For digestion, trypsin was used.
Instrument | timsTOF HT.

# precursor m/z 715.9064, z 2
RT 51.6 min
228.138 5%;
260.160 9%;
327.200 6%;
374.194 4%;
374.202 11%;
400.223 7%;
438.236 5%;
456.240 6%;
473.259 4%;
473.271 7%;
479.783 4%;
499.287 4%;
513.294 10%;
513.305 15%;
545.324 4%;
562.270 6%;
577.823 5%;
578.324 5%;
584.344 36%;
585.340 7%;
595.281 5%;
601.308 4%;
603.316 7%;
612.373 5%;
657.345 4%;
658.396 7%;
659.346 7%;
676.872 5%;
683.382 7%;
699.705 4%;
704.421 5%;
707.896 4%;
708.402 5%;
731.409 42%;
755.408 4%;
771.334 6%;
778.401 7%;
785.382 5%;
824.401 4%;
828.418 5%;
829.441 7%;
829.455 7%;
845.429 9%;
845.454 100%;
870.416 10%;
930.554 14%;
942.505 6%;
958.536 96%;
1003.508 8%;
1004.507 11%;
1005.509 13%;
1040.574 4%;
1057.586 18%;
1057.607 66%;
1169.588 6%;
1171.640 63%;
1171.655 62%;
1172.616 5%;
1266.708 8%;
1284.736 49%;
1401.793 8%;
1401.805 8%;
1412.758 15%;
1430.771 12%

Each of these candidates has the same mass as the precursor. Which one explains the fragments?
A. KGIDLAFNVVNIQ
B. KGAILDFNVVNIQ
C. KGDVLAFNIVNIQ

Best fit: C
Looking at matched b and y ions, we get 7 for A, 7 for B and 12 for C.

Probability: 99%
Peak annotations: 260.160 y2; 374.202 y3; 400.223 b4; 456.240 y4-17; 473.271 y4; 513.305 b5; 577.823 b11-17^2+; 578.324 b11-17^2+ M+1; 584.344 b6; 683.382 y6-17; 731.409 b7; 828.418 b8-17; 845.454 b8; 958.536 b9; 1040.574 b10-17; 1057.607 b10; 1171.640 b11; 1266.708 b12-18; 1284.736 b12